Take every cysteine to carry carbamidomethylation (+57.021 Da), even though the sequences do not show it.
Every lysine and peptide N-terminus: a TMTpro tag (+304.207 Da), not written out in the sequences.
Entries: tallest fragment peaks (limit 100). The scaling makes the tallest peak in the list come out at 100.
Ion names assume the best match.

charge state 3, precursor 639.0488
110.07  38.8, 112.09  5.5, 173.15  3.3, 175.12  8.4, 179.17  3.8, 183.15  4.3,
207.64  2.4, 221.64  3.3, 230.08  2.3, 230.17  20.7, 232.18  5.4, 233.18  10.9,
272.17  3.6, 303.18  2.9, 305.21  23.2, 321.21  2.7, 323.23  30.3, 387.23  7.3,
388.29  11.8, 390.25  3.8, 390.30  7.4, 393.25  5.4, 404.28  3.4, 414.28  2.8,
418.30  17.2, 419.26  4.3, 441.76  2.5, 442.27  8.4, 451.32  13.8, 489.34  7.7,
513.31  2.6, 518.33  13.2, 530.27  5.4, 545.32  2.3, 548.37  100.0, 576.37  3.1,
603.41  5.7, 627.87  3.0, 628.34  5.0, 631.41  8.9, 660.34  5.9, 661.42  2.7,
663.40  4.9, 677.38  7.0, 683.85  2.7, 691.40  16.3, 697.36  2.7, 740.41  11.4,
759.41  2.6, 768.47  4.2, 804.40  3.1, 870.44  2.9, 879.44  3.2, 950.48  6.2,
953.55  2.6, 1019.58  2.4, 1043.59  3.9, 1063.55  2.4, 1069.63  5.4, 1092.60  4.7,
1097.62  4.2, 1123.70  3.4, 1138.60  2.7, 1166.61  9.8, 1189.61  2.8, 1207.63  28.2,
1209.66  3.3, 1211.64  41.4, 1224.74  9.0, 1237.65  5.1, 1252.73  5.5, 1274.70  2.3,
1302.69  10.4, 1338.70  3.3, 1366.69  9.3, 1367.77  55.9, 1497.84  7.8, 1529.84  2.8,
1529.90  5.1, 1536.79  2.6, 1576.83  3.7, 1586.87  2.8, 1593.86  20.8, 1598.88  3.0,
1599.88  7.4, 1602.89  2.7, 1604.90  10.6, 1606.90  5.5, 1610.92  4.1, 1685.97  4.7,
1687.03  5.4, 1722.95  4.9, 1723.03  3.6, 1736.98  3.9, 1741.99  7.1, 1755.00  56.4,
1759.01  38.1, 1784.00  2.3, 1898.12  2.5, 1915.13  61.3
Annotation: {"y2": 548.37, "precursor": 1915.13, "b7": 1367.77, "cleaved tag": 305.21, "b1": 418.30, "b4": 691.40, "y1": 451.32, "y5": 1224.74, "y8": 1497.84, "b2": 489.34, "a1": 390.30, "internal DKE": 677.38, "b6": 1252.73, "y3": 663.40, "b5": 1123.70, "b3": 576.37}
Proposed sequence: LASDKEDPK
Confidence in the match: 99%
Modified residues: only the fixed ones; Chemical formula: C66[13C]21H146N14[15N]6O26; Intensity explained: 35%; Backbone bonds with an ion: 8 of 8; Measured neutral mass: 1914.125 Da; Residues the ladder does not order: none

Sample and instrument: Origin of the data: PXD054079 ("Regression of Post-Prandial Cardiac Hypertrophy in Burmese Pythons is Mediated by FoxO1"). Species of origin: Python bivittatus. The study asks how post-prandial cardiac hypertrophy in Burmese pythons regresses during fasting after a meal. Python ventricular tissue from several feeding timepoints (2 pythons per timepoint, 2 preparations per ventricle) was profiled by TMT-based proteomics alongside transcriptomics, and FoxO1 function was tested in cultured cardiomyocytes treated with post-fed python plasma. Ventricle lysed in SDS buffer, reduced/alkylated, SP3 digestion with Lys-C/trypsin, TMTpro 16-plex labelling, high-pH reversed-phase fractionation into 12 fractions, nano C18 LC on Q Exactive HF-X, HCD MS2 data-dependent top-15. Protease: trypsin. Note that the instrument was Q Exactive HF-X. Fragment peaks have been charge-reduced to 1+ wherever their charge could be determined.